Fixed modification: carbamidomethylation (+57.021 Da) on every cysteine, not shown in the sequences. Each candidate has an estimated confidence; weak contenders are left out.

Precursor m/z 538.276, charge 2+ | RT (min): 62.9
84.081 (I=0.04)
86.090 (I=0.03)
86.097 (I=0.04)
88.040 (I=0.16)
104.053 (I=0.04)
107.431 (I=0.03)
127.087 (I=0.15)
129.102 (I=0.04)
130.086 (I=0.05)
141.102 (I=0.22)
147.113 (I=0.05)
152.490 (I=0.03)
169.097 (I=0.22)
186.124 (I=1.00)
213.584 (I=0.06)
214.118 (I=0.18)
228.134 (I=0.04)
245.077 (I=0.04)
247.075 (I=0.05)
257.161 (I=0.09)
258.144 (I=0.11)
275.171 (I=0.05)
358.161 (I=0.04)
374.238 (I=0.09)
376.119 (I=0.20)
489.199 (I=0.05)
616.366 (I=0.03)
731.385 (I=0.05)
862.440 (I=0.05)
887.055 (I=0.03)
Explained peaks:
immonium K-NH3 84.081
immonium L/I 86.097
immonium D 88.040
immonium M 104.053
y(1)-H2O 129.102
y(1)-NH3 130.086
y(1) 147.113
a(2) 186.124
b(2) 214.118
int VQ 228.134
int DE 245.077
int MD 247.075
y(2)-H2O 257.161
y(2)-NH3 258.144
y(2) 275.171
int DEI 358.161
y(3) 374.238
int MDE 376.119
int MDEI 489.199
y(5) 616.366
y(6) 731.385
y(7) 862.440
Leading candidate: NVMDEIVQK
Estimated confidence: 99%
Formula: C45H78N12O16S; Monoisotopic mass: 1074.5379 Da; Share of listed intensity explained: 77%; Cleavages seen: 6 of 8; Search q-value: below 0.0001; Observed mass: 1074.537 Da; Order not shown by the fragments: N1-V2, E5-I6

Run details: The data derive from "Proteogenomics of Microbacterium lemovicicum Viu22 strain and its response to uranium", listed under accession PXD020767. Species sampled: Microbacterium sp. LEw-1055. The sample: strain: Viu22. Digestion protease: trypsin. Instrument used: Q Exactive HF.